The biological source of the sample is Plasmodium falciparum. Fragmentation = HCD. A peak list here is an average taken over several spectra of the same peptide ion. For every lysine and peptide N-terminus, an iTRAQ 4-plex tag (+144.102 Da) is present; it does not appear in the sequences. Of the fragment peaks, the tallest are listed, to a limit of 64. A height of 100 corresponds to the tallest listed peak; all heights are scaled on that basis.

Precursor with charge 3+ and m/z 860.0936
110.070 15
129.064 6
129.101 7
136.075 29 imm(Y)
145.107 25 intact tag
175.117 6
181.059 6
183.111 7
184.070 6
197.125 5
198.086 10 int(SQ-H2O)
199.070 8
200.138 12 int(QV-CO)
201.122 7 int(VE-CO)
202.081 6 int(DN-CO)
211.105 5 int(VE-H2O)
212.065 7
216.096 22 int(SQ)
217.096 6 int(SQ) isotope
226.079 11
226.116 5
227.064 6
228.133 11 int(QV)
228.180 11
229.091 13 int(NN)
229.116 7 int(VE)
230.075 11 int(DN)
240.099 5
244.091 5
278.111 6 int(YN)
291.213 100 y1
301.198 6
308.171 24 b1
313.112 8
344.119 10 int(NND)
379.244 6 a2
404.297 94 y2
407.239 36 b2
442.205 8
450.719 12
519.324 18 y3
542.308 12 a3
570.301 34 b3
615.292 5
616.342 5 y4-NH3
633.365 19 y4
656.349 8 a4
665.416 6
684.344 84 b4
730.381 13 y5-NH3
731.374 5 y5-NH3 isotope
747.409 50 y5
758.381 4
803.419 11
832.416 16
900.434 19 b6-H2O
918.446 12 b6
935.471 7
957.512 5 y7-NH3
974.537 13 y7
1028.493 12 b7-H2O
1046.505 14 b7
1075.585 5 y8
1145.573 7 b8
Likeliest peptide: YVYNFSQVEDNTNINNDLK [99%]
Modifications: only the fixed ones | Matched intensity: 80% | Residues the ladder does not order: F5-S6, E9-N11, N13-I14